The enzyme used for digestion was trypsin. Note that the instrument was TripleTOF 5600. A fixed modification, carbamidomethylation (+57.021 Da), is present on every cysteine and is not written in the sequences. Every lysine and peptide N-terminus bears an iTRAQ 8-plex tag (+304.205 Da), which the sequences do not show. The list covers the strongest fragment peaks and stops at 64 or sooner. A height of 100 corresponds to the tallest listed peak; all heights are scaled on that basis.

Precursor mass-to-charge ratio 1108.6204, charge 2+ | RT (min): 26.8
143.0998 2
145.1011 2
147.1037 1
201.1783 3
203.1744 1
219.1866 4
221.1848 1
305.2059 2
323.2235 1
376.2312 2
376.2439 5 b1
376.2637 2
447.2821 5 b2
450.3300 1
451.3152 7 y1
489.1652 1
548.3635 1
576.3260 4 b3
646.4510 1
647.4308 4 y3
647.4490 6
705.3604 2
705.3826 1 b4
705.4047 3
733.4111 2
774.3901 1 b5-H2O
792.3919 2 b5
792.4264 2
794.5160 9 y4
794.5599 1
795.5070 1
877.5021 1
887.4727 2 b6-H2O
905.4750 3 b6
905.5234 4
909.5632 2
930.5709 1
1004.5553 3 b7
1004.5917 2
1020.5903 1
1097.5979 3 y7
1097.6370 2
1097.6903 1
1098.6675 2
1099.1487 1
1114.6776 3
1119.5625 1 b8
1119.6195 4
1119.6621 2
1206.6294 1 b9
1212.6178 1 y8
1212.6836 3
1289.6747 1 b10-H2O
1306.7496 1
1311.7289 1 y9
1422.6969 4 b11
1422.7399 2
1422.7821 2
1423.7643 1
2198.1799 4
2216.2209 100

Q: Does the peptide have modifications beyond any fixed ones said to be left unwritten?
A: No, none.

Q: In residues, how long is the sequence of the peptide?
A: Length: 15 residues.

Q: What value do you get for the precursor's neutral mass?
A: With 1.00728 as the proton mass, (m/z − 1.00728) × 2 = 2215.226 Da.

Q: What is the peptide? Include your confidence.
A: AAEESIVDSTDFPVK (near certain, 99%)

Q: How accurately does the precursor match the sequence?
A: Using the theoretical m/z of 1108.5990, one obtains an error of +19.3 ppm.